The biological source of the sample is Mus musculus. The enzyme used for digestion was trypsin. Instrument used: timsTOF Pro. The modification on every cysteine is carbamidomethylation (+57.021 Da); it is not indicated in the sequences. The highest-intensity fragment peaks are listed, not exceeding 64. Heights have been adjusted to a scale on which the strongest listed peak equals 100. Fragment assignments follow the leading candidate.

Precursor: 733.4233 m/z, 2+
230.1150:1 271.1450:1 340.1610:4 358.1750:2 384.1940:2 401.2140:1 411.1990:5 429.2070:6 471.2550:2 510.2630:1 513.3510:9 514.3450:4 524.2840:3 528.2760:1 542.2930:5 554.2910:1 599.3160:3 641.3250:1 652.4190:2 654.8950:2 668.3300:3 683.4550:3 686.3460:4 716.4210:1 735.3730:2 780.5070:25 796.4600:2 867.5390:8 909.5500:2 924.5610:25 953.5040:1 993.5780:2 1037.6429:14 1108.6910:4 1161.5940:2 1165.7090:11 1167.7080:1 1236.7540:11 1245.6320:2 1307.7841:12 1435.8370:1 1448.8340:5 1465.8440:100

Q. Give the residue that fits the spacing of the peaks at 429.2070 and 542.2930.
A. Peak-to-peak difference 113.0860; matches leucine or isoleucine (L/I), residue mass 113.0841.

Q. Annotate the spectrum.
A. 513.3510 -> y4+, 683.4550 -> y6+, 780.5070 -> y7+, 867.5390 -> y8+, 924.5610 -> y9+, 1037.6429 -> y10+, 1108.6910 -> y11+, 1165.7090 -> y12+, 1236.7540 -> y13+, 1307.7841 -> y14+, 230.1150 -> b3+, 358.1750 -> b5+, 429.2070 -> b6+, 542.2930 -> b7+, 599.3160 -> b8+, 686.3460 -> b9+, 953.5040 -> b12+, 340.1610 -> b5-H2O+, 411.1990 -> b6-H2O+, 524.2840 -> b7-H2O+, 668.3300 -> b9-H2O+, 401.2140 -> a6+, 1465.8440 -> precursor+

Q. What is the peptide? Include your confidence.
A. SAAAGALGSPGLPLRK, confident, 99%

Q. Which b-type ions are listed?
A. b3, b5, b6, b7, b8, b9 and b12.

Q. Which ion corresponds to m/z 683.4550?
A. Ion y6+ is the peak at m/z 683.4550: the last 6 residues (GLPLRK), charge 1+.

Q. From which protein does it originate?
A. Liprin-alpha-3 (Ppfia3, P60469), residues 1156 to 1171.